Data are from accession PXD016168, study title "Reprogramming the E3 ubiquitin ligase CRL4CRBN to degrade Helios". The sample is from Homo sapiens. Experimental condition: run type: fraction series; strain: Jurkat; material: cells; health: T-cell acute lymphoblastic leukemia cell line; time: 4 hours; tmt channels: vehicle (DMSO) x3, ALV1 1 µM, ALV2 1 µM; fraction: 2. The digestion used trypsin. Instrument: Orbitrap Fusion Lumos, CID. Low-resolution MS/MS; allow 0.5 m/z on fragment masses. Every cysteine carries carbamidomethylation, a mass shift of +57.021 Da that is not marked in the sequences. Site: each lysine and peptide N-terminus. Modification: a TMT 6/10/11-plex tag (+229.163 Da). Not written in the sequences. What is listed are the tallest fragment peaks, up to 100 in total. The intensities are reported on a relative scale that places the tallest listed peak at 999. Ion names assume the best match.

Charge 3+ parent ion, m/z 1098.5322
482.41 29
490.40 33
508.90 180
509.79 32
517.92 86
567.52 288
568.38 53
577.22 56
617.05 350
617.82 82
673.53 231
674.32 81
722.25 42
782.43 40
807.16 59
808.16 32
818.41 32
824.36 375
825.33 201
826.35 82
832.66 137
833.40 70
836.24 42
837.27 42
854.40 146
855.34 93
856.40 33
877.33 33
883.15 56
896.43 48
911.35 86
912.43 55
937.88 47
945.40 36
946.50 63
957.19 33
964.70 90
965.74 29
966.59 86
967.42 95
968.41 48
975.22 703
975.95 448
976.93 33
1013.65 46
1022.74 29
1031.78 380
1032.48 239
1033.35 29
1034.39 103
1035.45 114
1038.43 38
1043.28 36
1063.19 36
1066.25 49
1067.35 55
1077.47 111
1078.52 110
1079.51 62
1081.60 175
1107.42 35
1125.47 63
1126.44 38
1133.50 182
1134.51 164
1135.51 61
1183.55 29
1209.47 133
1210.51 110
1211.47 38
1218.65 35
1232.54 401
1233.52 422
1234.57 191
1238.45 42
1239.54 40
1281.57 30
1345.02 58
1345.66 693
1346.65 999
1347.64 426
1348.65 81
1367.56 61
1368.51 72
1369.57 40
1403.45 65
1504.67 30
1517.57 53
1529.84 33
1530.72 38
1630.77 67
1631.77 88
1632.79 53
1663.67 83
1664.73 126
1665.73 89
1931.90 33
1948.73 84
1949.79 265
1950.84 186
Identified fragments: y7+ = 824.36; y8+ = 911.35; y11+ = 1209.47; y13+ = 1367.56; y16+ = 1663.67; y16++ = 832.66; y19+ = 1948.73; y19++ = 975.22; y20++ = 1031.78; b3+ = 577.22; b8+ = 1034.39; b8++ = 517.92; b9+ = 1133.50; b10+ = 1232.54; b10++ = 617.05; b11+ = 1345.66; b11++ = 673.53; b13+ = 1529.84; b14+ = 1630.77; y10-H2O+ = 1077.47; b7-H2O+ = 945.40; y7+ M+1 = 825.33; y8+ M+1 = 912.43; b9+ M+1 = 1134.51; y11+ M+1 = 1210.51; b13+ M+1 = 1530.72
Match: MESPSDSAVVLPSTPQASANPSSPYTNSSR, 90%
PTMs: only the fixed ones
Molecular formula: C135[13C]4H222N37[15N]O52S
Precursor mass error: +0.8 ppm
Bonds covered: 11 of 29
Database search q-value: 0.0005
Protein's organism: Homo sapiens
Observed mass: 3292.575 Da